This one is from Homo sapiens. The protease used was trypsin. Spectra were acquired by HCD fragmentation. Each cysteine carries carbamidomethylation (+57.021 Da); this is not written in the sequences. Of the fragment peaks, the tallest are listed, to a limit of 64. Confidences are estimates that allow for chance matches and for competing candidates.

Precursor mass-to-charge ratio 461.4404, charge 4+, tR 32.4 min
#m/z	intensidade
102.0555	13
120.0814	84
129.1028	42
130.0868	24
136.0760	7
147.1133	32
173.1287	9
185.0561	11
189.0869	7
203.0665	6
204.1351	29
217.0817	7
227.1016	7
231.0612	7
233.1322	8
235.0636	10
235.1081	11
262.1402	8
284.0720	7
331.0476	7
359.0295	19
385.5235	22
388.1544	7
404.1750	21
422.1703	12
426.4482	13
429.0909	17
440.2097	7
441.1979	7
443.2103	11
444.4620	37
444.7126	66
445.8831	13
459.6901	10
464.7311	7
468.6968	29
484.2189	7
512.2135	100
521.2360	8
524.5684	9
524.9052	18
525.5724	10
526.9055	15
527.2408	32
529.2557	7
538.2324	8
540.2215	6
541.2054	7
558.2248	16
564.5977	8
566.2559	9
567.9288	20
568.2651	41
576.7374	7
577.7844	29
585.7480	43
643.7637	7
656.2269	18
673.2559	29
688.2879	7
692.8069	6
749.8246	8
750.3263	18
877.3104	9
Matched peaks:
ion	m/z
y1 +K	147.1133
y2 +D	262.1402
y3 +C	422.1703
y6^2+ +NRD	404.1750
y7^2+ +E	468.6968
y8^2+ +S	512.2135
y9^2+ +F	585.7480
y13^3+	538.2324
b2 +DD	231.0612
b5 +RNG	558.2248
b6 +D	673.2559
y1-H2O	129.1028
y1-NH3	130.0868
y7-H2O^2+	459.6901
y9-H2O^2+	576.7374
b5-H2O	540.2215
b5-NH3	541.2054
b6-NH3	656.2269
a2	203.0665
int SE-CO	189.0869
int SE	217.0817
int FS	235.1081
E immonium	102.0555
F immonium	120.0814
Potential peptides:
#1 DDRNGDFSENRDCDK (near certain, 99%)
Elemental formula: C70H107N25O32S
Calculated mass: 1841.7235 Da
Precursor mass error: +4.9 ppm
Share of listed intensity explained: 48%
Backbone bonds with an ion: 9 of 14
Source protein: Vasculin-like protein 1 (GPBP1L1, Q9HC44)
Location: 331-345
Protein's organism: Homo sapiens
Precursor neutral mass: 1841.732 Da
Order taken from the database: R3-G5, N10-D12